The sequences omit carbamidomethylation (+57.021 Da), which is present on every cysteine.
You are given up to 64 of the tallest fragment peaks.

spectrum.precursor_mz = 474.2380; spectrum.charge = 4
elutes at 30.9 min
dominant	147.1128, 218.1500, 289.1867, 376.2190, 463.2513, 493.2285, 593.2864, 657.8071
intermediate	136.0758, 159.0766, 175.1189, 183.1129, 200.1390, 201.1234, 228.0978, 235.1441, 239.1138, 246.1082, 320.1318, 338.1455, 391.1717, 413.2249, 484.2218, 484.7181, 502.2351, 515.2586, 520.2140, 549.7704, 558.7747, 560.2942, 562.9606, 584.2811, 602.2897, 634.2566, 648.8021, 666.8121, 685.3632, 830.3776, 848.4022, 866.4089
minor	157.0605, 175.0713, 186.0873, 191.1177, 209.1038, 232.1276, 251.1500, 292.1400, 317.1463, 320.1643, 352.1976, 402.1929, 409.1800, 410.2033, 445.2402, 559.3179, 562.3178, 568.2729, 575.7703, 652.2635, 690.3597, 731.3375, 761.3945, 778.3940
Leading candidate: EAHAENLTHLSEVSSAAK
Estimated confidence: 0.99
Monoisotopic mass: 1892.9228 Da; Share of listed intensity explained: 68%; Backbone bonds with an ion: 12 of 17; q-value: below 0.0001; Protein: Glutamate--cysteine ligase (MXAN_5806, Q1D080); Position in protein: 113-130; Species: Myxococcus xanthus; Neutral mass: 1892.923 Da; Residues the ladder does not order: E1-H3, E5-N6, L7-H9
Fragment matches: y1 147.1128; y2 218.1500; y3 289.1867; y4 376.2190; y5 463.2513; y5^2 232.1276; y6 562.3178; y8 778.3940; b3 338.1455; b4 409.1800; b6 652.2635; b9^2 502.2351; b10^2 558.7747; b11^2 602.2897; b12^2 666.8121; y2-H2O 200.1390; y2-NH3 201.1234; y5-H2O 445.2402; b3-H2O 320.1318; b4-H2O 391.1717; b5-H2O 520.2140; b6-H2O 634.2566; b9-H2O^2 493.2285; b10-H2O^2 549.7704; b11-H2O^2 593.2864; b12-H2O^2 657.8071; b16-NH3^2 830.3776; int. SS-H2O 157.0605; int. SA 159.0766; int. SS 175.0713; int. AH 209.1038; int. SSA-H2O 228.0978; int. TH 239.1138; int. SSA 246.1082; int. HL 251.1500; int. SSAA 317.1463; int. LTH 352.1976

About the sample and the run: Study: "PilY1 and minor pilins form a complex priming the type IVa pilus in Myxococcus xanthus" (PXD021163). The sample originates from Myxococcus xanthus DK 1622. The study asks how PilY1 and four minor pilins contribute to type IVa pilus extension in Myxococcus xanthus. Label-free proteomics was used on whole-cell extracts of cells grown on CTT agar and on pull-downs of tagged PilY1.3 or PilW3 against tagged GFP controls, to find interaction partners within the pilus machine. Experimental condition: strain: DK1622 derivative. The proteins had been digested by trypsin. Instrument used: Q Exactive.